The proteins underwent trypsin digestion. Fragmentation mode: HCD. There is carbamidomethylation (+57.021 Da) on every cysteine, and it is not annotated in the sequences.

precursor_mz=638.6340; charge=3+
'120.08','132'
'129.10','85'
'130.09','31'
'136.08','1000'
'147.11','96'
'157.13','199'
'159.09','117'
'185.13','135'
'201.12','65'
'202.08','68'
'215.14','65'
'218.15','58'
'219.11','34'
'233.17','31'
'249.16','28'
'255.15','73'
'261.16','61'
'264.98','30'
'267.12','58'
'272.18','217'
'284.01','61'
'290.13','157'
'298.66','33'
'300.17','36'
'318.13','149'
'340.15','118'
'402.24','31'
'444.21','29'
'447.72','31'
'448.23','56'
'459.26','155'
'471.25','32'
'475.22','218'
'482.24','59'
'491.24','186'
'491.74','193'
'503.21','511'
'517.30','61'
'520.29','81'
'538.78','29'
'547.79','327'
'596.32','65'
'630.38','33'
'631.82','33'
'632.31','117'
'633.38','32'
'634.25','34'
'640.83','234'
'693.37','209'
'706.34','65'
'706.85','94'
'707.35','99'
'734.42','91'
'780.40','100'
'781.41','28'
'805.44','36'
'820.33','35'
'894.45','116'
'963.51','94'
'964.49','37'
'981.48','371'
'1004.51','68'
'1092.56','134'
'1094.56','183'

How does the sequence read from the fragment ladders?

The 3+ precursor at m/z 638.6340 corresponds to a neutral mass of 1912.880 Da.

The y series goes from the C-terminus, and its starting value is water plus a proton (19.018):
y1 147.11: +128.09 = K
y2 218.15: +71.04 = A
y4 402.24: +184.09 = possibly P + S (order not shown)
y5 459.26: +57.02 = G
y6 596.32: +137.06 = H
y7 693.37: +97.05 = P
y8 780.40: +87.03 = S
y9 894.45: +114.05 = N
y10 981.48: +87.03 = S
y11 1094.56: +113.08 = L/I
The whole peptide (MH+) lies 819.33 above the last y ion, matching a stretch that the mass alone does not identify

From the N-terminus, the b series, with one proton (1.007) as its origin:
b ion 340.15: +339.14 = a stretch that the mass alone does not identify
b ion 503.21: +163.06 = Y
b ion 634.25: +131.04 = M
b ion 820.33: +186.08 = W

These singly charged ions give only part of the sequence: [339.14 Da]YMWLSNSPHG[184.09 Da]AK. Any L could be I.

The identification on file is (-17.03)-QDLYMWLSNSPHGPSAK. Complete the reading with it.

339.14 = (-17.03)-QDL (calculated 339.143)
184.09 = PS (calculated 184.085)
Total: 1912.878 Da calculated, 1912.880 Da from the precursor.

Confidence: very strong, 99%
Fragment matches: 129.10 is y1-H2O; 130.09 is y1-NH3; 136.08 is Y immonium; 147.11 is y1; 159.09 is W immonium; 201.12 is y2-NH3; 202.08 is int(SN); 218.15 is y2; 272.18 is int(WL-CO); 290.13 is int(MW-CO); 298.66 is y6²⁺; 300.17 is int(WL); 318.13 is int(MW); 340.15 is b3; 402.24 is y4; 447.72 is y9²⁺; 459.26 is y5; 475.22 is a4; 482.24 is y10-H2O²⁺; 491.24 is y10²⁺; 491.74 is y10²⁺ M+1; 503.21 is b4; 538.78 is y11-H2O²⁺; 547.79 is y11²⁺; 596.32 is y6; 631.82 is y12-H2O²⁺; 632.31 is y12-NH3²⁺; 634.25 is b5; 640.83 is y12²⁺; 693.37 is y7; 706.34 is y13²⁺; 706.85 is y13²⁺ M+1; 707.35 is y13²⁺ M+2; 780.40 is y8; 820.33 is b6; 894.45 is y9; 981.48 is y10; 1094.56 is y11